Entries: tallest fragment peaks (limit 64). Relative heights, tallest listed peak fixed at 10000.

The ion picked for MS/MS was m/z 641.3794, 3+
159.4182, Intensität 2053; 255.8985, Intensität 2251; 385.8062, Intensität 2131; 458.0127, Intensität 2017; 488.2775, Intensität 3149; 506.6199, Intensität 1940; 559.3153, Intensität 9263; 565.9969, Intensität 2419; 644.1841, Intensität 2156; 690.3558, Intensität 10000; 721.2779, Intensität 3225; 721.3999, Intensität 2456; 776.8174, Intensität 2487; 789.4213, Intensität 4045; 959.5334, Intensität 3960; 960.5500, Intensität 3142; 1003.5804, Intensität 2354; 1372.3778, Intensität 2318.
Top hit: LLKGYMKINM(ox)LVIELK
Chance of being right: 0.40
Could also be: LLKGYM(ox)KINMLVIELK 0.20
Same sequence; the site is what is uncertain.
Assigned peaks (best match): [(488.28, "y8^2+")]

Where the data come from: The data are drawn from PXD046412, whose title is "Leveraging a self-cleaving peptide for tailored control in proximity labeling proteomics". Organism of origin: Homo sapiens. The sample: material: cells; extract: streptavidin pull-down of biotinylated proteins. Enzyme used for proteolysis: trypsin. The instrument was Q Exactive HF. Note that fragments of known charge are reported as if singly charged.